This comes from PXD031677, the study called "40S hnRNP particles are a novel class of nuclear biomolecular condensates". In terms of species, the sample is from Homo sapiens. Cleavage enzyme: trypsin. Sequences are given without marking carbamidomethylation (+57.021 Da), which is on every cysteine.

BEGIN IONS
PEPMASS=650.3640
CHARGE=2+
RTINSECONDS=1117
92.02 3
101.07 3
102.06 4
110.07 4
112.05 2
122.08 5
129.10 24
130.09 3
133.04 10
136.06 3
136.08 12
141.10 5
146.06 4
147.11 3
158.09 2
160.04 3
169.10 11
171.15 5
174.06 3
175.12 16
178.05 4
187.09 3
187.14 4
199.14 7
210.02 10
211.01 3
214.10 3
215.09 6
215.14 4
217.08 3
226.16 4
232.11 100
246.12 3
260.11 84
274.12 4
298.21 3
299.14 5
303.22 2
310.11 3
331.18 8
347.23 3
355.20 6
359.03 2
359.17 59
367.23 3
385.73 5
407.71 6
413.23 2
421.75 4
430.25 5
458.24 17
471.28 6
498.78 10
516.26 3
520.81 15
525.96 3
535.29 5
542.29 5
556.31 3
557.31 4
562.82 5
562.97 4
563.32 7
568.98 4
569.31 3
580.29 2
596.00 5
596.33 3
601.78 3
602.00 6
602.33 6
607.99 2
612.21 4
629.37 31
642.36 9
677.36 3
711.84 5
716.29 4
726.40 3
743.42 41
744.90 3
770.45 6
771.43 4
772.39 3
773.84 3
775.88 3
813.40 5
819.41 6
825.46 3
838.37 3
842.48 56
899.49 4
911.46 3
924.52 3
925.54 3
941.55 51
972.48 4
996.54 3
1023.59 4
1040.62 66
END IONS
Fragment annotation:
101.07 imm(Q)
133.04 a1
158.09 y1-NH3
171.15 int. VV-CO
175.12 y1
199.14 int. VV
232.11 a2
260.11 b2
298.21 int. VVV
303.22 y2
331.18 a3
359.17 b3
413.23 y7-NH3^2
421.75 y7^2
430.25 a4
458.24 b4
471.28 y8^2
520.81 y9^2
557.31 b5
629.37 y5
726.40 y6-NH3
743.42 y6
825.46 y7-NH3
842.48 y7
924.52 y8-NH3
941.55 y8
1023.59 y9-NH3
1040.62 y9
Candidate sequences:
1. CVVVVNPQTKR [high, 99%]
Calculated monoisotopic mass: 1298.7129 Da
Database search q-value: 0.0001
Taxon: Homo sapiens
Precursor neutral mass: 1298.713 Da
Specificity: one end was not made by the enzyme